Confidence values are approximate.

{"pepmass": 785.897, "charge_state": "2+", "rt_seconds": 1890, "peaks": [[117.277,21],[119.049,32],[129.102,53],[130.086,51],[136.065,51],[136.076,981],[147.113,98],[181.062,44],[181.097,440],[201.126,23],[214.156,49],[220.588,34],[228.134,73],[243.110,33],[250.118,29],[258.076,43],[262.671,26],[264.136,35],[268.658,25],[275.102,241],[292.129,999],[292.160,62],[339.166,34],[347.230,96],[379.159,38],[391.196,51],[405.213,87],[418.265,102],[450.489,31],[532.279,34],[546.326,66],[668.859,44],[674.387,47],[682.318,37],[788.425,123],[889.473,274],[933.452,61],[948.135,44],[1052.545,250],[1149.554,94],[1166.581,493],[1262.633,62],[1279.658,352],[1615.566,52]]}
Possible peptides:
1. YQINYTNQQASLK - 99%
Modifications: none
Chemical formula: C69H107N19O23
Share of listed intensity explained: 80%
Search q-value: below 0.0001
Neutral mass: 1569.779 Da
Order taken from the database: Y1-Q2, S11-L12
Annotation: y1-H2O+ (129.102); y1-NH3+ (130.086); imm(Y) (136.076); y1+ (147.113); int IN (228.134); int NQ (243.110); a2+ (264.136); b2-NH3+ (275.102); b2+ (292.129); y3+ (347.230); int NYT (379.159); int INY (391.196); b3+ (405.213); y4+ (418.265); y5+ (546.326); y6+ (674.387); b5+ (682.318); y7+ (788.425); y8+ (889.473); y9+ (1052.545); y10-NH3+ (1149.554); y10+ (1166.581); y11-NH3+ (1262.633); y11+ (1279.658)

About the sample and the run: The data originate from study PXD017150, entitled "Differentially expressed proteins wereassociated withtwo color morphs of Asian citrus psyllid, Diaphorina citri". Species: Diaphorina citri. Proteolysis was carried out with trypsin. For these measurements the instrument was Q Exactive.